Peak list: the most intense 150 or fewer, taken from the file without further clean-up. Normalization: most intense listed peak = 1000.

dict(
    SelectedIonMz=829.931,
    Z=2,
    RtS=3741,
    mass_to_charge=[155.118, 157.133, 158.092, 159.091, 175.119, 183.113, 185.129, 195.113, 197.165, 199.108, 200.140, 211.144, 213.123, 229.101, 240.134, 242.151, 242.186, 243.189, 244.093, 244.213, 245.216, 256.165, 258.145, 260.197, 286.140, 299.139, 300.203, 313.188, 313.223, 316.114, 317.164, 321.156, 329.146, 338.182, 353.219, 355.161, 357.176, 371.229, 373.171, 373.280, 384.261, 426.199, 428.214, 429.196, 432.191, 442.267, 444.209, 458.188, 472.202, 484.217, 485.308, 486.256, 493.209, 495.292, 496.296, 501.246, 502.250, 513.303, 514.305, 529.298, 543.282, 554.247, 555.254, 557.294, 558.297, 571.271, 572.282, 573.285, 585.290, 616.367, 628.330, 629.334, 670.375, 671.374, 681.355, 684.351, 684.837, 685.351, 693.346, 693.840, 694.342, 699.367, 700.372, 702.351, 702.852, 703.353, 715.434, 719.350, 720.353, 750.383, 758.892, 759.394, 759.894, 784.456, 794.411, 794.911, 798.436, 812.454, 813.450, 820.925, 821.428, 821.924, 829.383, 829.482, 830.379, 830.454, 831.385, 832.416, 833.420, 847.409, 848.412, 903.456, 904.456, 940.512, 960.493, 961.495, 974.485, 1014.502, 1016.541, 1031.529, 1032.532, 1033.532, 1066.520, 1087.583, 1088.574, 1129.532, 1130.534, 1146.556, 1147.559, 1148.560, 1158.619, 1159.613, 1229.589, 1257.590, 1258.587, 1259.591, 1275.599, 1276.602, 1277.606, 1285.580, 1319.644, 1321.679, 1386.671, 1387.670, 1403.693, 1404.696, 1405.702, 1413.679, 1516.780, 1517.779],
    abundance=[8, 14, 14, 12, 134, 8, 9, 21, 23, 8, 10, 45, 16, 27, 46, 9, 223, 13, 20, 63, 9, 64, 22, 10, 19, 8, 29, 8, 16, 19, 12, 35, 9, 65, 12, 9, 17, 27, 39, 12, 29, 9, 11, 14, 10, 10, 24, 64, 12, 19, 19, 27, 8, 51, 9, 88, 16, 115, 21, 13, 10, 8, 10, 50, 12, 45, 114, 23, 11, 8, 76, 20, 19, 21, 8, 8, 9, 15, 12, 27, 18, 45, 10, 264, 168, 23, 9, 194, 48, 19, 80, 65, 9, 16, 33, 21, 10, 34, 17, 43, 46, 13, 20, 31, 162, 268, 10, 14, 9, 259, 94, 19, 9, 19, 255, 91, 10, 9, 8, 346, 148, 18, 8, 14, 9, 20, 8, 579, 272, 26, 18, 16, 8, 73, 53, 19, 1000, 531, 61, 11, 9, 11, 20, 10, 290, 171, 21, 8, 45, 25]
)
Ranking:
- AALKEDALQFAYYR, probability 99%
Modifications: none; Matched intensity: 84%; Backbone bonds with an ion: 13 of 13; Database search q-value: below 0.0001; Protein: Coactosin (EHI_168340, C4M4P4); Taxon: Entamoeba histolytica; Precursor neutral mass: 1657.847 Da; Order not fixed by the main ion series: none
Assigned peaks: 157.133 [internal AL-CO] | 158.092 [y1-NH3] | 175.119 [y1] | 185.129 [internal AL] | 240.134 [internal KE-H2O] | 242.151 [internal LQ] | 242.186 [internal LK] | 243.189 [internal LK isotope] | 256.165 [b3] | 258.145 [internal KE] | 313.188 [internal ALQ] | 313.223 [internal ALK] | 316.114 [internal EDA] | 321.156 [y2-NH3] | 338.182 [y2] | 353.219 [internal LKE-H2O] | 355.161 [internal KED-H2O] | 371.229 [internal LKE] | 373.171 [internal KED] | 384.261 [b4] | 428.214 [internal DALQ] | 429.196 [internal EDAL] | 442.267 [internal ALKE] | 444.209 [internal KEDA] | 484.217 [y3-NH3] | 485.308 [a5] | 486.256 [internal LKED] | 495.292 [b5-H2O] | 496.296 [b5-H2O isotope] | 501.246 [y3] | 502.250 [y3 isotope] | 513.303 [b5] | 514.305 [b5 isotope] | 555.254 [y4-NH3] | 572.282 [y4] | 573.285 [y4 isotope] | 628.330 [b6] | 629.334 [b6 isotope] | 671.374 [a7] | 681.355 [b7-H2O] | 693.346 [y11-H2O++] | 693.840 [y11-NH3++] | 694.342 [y11-NH3++ isotope] | 699.367 [b7] | 700.372 [b7 isotope] | 702.351 [y11++] | 702.852 [y11++ isotope] | 703.353 [y11++ 2nd isotope] | 719.350 [y5] | 720.353 [y5 isotope] | 750.383 [y12-NH3++] | 758.892 [y12++] | 759.394 [y12++ isotope] | 759.894 [y12++ 2nd isotope] | 784.456 [a8] | 794.411 [y13++] | 794.911 [y13++ isotope] | 812.454 [b8] | 813.450 [b8 isotope] | 820.925 [precursor-H2O++] | 821.428 [precursor-H2O++ isotope] | 821.924 [precursor-H2O++ 2nd isotope] | 847.409 [y6] | 848.412 [y6 isotope] | 940.512 [b9] | 960.493 [y7] | 961.495 [y7 isotope] | 1014.502 [y8-NH3] | 1031.529 [y8] | 1032.532 [y8 isotope] | 1033.532 [y8 2nd isotope] | 1087.583 [b10] | 1129.532 [y9-NH3] | 1130.534 [y9-NH3 isotope] | 1146.556 [y9] | 1147.559 [y9 isotope] | 1148.560 [y9 2nd isotope] | 1158.619 [b11] | 1159.613 [b11 isotope] | 1257.590 [y10-H2O] | 1258.587 [y10-H2O isotope] | 1259.591 [y10-H2O 2nd isotope] | 1275.599 [y10] | 1276.602 [y10 isotope] | 1277.606 [y10 2nd isotope] | 1321.679 [b12] | 1386.671 [y11-NH3] | 1387.670 [y11-NH3 isotope] | 1403.693 [y11] | 1404.696 [y11 isotope] | 1405.702 [y11 2nd isotope] | 1516.780 [y12] | 1517.779 [y12 isotope]

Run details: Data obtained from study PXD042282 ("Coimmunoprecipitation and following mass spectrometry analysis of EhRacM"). Organism of origin: Entamoeba histolytica HM-1:IMSS. Sample details: strain: HM-1:IMSS; material: trophozoites; genotype: empty vector (pEhEx-HA mock); treatment: DSP crosslinking; medium: BIS medium; extract: anti-HA co-immunoprecipitation eluate. Proteins were proteolysed with trypsin. Mass spectrometer used: Orbitrap Fusion Lumos.